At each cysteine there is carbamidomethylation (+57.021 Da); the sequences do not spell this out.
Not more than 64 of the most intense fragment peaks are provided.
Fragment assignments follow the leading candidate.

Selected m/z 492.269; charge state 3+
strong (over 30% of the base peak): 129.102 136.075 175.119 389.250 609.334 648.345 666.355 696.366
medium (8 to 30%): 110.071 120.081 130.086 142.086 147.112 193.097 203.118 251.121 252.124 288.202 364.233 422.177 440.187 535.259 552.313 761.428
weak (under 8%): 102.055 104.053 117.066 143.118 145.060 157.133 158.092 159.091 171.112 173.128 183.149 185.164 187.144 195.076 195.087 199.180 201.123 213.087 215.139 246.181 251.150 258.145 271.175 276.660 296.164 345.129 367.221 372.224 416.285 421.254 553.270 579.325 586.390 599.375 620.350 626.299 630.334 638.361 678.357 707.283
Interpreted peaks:
| m/z | ion |
|---|---|
| 696.366 | y6 |
| 609.334 | y5 |
| 136.075 | Y immonium |
| 648.345 | b7-H2O |
| 666.355 | b7 |
| 389.250 | y3 |
| 175.119 | y1 |
| 110.071 | H immonium |
| 552.313 | y4 |
| 364.233 | b3 |
| 288.202 | y2 |
| 761.428 | b8-H2O |
| 145.060 | int GS |
| 579.325 | b6 |
| 201.123 | int SI |
| 173.128 | int SI-CO |
| 271.175 | y2-NH3 |
| 638.361 | a7 |
| 195.087 | int HG |
| 199.180 | a2 |
| 678.357 | y6-H2O |
| 158.092 | y1-NH3 |
| 421.254 | b4 |
| 187.144 | int TL-CO |
| 258.145 | int GSI |
| 372.224 | y3-NH3 |
| 251.150 | int LH |
| 296.164 | y5-H2O²⁺ |
| 215.139 | int TL |
| 276.660 | y4²⁺ |
| 117.066 | int GS-CO |
Interpretation: ILHGTGSISGYTLR - 99%
PTMs: none
Monoisotopic mass: 1473.7940 Da
Share of listed intensity explained: 65%
Neutral mass: 1473.785 Da
Order taken from the database: I1-H3, T5-G6

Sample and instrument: The peptides result from digestion with trypsin. The spectra were recorded on Q Exactive HF-X.